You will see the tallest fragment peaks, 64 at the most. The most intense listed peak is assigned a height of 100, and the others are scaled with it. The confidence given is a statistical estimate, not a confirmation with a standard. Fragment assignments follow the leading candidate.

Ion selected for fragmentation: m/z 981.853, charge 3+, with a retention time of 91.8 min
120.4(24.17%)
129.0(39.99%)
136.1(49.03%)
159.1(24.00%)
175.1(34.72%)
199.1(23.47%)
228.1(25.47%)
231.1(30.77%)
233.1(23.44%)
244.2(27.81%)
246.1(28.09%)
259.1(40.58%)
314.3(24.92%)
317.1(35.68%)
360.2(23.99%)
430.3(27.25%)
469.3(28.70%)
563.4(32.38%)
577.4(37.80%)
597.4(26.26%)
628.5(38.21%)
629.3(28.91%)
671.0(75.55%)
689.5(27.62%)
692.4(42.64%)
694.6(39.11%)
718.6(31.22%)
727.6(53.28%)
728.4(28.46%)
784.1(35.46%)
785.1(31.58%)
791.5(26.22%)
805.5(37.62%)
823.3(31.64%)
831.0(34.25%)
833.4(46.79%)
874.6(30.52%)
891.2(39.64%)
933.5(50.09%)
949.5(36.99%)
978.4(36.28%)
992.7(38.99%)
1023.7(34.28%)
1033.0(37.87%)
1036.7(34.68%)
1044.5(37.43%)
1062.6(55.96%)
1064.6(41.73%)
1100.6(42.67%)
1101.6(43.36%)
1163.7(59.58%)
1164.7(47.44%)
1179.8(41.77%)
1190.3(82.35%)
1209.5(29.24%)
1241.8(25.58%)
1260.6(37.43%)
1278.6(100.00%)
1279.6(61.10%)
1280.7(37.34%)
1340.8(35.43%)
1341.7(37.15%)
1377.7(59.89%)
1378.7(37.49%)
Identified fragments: [(175.1, "y1"), (246.1, "y2"), (317.1, "y3"), (159.1, "y3++"), (430.3, "y4"), (577.4, "y5"), (692.4, "y6"), (805.5, "y7"), (933.5, "y8"), (1062.6, "y9"), (1163.7, "y10"), (1278.6, "y11"), (1377.7, "y12"), (689.5, "y12++"), (469.3, "b4"), (694.6, "b6"), (1340.8, "b12"), (671.0, "b12++"), (727.6, "b13++"), (784.1, "b14++"), (833.4, "b15++"), (891.2, "b16++"), (228.1, "y2-H2O"), (597.4, "b11-H2O++"), (120.4, "imm. F"), (1164.7, "y10 iso1"), (1279.6, "y11 iso1"), (1341.7, "b12 iso1"), (1378.7, "y12 iso1")]
Match: IARQPQSTVTEEILVDTEQIDFLAAR
P(correct): 0.99
Alternative assignments: none
Modifications: none
Calculated monoisotopic mass: 2942.5349 Da
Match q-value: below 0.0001
Species: Mus musculus
Order taken from the database: I1-Q4, P5-Q6, S7-E12

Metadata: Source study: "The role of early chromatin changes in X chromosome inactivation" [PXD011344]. Sample species: Mus musculus. Sample conditions: strain: TX1072 female embryonic stem cell line or derived clone; material: embryonic stem cell nuclear extract; extract: anti-FLAG immunoprecipitation, on-bead digest. Proteins were cut into peptides with trypsin. Precursors were fragmented using HCD; instrument: Orbitrap Fusion. Fragment tolerance: 0.5 m/z.